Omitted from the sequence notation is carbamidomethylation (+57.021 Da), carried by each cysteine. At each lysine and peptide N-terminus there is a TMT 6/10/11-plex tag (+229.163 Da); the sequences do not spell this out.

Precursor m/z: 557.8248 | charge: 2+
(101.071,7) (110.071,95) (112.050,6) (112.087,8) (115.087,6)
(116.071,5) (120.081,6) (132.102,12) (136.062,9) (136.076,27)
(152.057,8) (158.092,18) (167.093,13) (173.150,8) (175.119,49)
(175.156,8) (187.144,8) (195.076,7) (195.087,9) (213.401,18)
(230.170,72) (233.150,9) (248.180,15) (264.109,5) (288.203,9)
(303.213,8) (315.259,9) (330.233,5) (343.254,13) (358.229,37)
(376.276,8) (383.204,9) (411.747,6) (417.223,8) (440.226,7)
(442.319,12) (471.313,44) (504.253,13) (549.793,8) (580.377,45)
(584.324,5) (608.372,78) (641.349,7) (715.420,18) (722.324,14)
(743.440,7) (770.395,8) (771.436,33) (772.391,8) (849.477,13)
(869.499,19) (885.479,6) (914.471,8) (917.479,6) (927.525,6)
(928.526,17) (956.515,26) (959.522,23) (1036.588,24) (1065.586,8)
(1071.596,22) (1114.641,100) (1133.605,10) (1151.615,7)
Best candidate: LVDTGPGAR (fairly confident)
Modifications: only the fixed ones
Elemental formula: C45[13C]4H84N13[15N]O15
Monoisotopic mass: 1113.6345 Da
Error: +0.5 ppm
Share of listed intensity explained: 30%
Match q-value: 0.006
Species: Homo sapiens
Matched peaks:
175.119,y1
772.391,y8
343.254,b1
442.319,b2
715.420,b5
869.499,b7
158.092,y1-17
383.204,y4-17
440.226,y5-17
315.259,a1
1114.641,precursor
112.087,imm R-17
230.170,cleaved tag

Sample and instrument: Species: Homo sapiens. Sample conditions: material: esophageal biopsy; multiplexed: Barrett's esophagus, paired adjacent normal and non-Barrett's control biopsies. The protease here was trypsin. The instrument used was Q Exactive HF-X. The software merged each recognised isotope cluster into one peak at charge 1.